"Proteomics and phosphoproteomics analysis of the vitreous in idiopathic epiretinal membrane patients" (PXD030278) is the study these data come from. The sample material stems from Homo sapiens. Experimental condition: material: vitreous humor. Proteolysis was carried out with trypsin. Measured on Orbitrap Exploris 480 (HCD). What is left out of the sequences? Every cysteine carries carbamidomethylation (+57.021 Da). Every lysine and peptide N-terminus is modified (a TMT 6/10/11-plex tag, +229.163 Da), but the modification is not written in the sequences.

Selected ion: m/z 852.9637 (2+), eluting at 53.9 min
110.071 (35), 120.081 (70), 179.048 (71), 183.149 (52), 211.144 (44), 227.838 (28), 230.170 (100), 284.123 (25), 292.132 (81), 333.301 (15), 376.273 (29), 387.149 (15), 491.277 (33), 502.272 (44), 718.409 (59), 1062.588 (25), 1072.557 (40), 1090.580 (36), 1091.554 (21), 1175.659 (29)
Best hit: FNIGGPTSSIPILC (prob. 90%)
Elemental formula: C74[13C]4H126N17[15N]O22S | Matched intensity: 74% | Bonds covered: 6 of 13 | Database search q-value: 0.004 | From protein: Retinol-binding protein 3 (RBP3, P10745) | Residues: 1083-1096 | Species: Homo sapiens | Termini: one end was not made by the enzyme | Stretches of unproven order: F1-N2, I3-G5, P6-S9, P11-I12
Identified fragments:
120.081,immonium F
179.048,y1+
183.149,IP-CO internal
211.144,IP internal
230.170,whole tag
292.132,y2+
491.277,b2+
502.272,y4+
718.409,b5+
1072.557,b9-H2O+
1090.580,b9+